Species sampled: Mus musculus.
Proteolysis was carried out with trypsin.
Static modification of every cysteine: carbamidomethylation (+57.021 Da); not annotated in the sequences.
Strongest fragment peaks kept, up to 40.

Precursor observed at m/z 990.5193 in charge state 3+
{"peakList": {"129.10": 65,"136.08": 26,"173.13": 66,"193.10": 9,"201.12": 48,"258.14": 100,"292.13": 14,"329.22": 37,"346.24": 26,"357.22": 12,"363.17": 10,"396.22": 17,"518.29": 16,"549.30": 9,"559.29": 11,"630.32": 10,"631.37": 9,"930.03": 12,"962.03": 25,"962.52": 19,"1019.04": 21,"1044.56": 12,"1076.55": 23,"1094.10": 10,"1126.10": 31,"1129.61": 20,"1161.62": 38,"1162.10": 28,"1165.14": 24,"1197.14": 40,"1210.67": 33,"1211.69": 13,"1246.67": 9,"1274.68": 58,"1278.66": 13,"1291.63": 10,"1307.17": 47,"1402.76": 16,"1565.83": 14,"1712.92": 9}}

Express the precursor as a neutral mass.
Subtract 1.00728 from the m/z and multiply the result by 3: 2968.536 Da.

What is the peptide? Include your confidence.
SLGVGYAAVDNPIFYKPNTAM[Oxidation]LLGDAKK
Match probability: 99%
Alternative assignments: none close

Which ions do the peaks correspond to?
129.10 y1-H2O, 136.08 imm Y, 173.13 a2, 201.12 b2, 258.14 b3, 292.13 internal GYA, 329.22 y3-NH3, 346.24 y3, 357.22 b4, 363.17 internal GYAA, 396.22 b5-H2O, 518.29 y5, 559.29 b6-H2O, 630.32 b7-H2O, 631.37 y6, 930.03 y17-CH4SO 2+, 962.03 y17 2+, 962.52 y9, 1019.04 y18 2+, 1044.56 y19-CH4SO 2+, 1076.55 y19 2+, 1126.10 y20 2+, 1129.61 y21-CH4SO 2+, 1161.62 y21 2+, 1165.14 y22-CH4SO 2+, 1197.14 y22 2+, 1210.67 y12-CH4SO, 1246.67 y23-CH4SO 2+, 1274.68 y12, 1278.66 y23 2+, 1307.17 y24 2+, 1402.76 y13, 1565.83 y14, 1712.92 y15

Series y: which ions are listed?
y3, y5, y6, y9, y12, y13, y14, y15, y17, y18, y19, y20, y21, y22, y23 and y24.

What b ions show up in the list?
b2, b3 and b4.